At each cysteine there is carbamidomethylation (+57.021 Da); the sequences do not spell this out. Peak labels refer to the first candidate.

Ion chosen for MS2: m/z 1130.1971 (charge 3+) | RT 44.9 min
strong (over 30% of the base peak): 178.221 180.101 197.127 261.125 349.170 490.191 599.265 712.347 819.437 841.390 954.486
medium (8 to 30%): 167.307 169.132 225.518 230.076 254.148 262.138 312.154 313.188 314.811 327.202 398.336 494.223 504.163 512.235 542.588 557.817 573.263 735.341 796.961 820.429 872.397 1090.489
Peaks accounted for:
| m/z | ion |
|---|---|
| 262.138 | y2+ +DK |
| 349.170 | y3+ +S |
| 512.235 | y4+ +Y |
| 599.265 | y5+ +S |
| 712.347 | y6+ +I |
| 841.390 | y7+ +E |
| 261.125 | b2+ +LM[Oxidation] |
| 490.191 | b4+ +DN |
| 494.223 | y4-H2O+ |
| 872.397 | y15-NH3++ |
| 197.127 | b2-CH4SO+ |
| 312.154 | b3-CH4SO+ |
| 573.263 | b5-CH4SO+ |
| 230.076 | int DN |
| 313.188 | int AQL |
Candidate: LM[Oxidation]DNFAQLWDKLHEFNSESILEISYSDK [highly likely, 90%]
PTMs: oxidation on M2; Monoisotopic mass: 3387.5969 Da; Explained intensity: 52%

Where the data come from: Origin (species): Flavobacterium johnsoniae UW101. Sample conditions: strain: UW101; material: soluble fraction; extract: SDS-PAGE gel bands, trypsin digest. The protein sample was treated with trypsin for digestion. The instrument used was Orbitrap Fusion Lumos.